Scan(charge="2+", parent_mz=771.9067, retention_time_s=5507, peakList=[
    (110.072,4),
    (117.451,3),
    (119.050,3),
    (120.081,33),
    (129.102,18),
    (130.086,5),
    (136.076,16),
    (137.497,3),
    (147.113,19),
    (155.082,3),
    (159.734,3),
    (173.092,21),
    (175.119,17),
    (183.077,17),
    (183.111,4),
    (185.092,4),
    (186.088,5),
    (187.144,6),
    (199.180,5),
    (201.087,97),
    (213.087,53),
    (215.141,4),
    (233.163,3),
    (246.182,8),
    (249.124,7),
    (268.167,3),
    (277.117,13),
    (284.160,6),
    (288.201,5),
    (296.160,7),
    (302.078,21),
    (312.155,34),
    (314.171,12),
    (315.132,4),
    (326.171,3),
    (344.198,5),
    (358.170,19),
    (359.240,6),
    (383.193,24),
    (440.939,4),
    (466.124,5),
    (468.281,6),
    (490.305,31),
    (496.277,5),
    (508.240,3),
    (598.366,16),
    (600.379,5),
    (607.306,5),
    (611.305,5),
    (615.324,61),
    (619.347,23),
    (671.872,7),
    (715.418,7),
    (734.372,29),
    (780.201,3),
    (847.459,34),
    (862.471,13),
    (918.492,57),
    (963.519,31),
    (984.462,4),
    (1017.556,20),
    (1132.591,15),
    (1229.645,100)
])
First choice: EALPDVALDEPFVK, very strong
Mods: none; Elemental formula: C71H111N15O23; Cleavages seen: 11 of 13; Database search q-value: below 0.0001; Measured neutral mass: 1541.799 Da
Assignments: 147.113 y1+ | 246.182 y2+ | 490.305 y4+ | 619.347 y5+ | 734.372 y6+ | 847.459 y7+ | 918.492 y8+ | 1017.556 y9+ | 1132.591 y10+ | 1229.645 y11+ | 615.324 y11++ | 671.872 y12++ | 201.087 b2+ | 314.171 b3+ | 129.102 y1-H2O+ | 130.086 y1-NH3+ | 183.077 b2-H2O+ | 296.160 b3-H2O+ | 508.240 b5-H2O+ | 607.306 b6-H2O+ | 173.092 a2+ | 185.092 int PD-CO | 213.087 int PD | 312.155 int PDV | 326.171 int LPD | 344.198 int PFV | 383.193 int PDVA | 496.277 int PDVAL | 611.305 int PDVALD | 120.081 immonium F

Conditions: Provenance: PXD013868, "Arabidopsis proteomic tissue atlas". The material is from Arabidopsis thaliana. Recorded for this sample: strain: Columbia-0; genotype: wild type. Digest: trypsin. The instrument was Q Exactive HF, and the fragmentation method was HCD.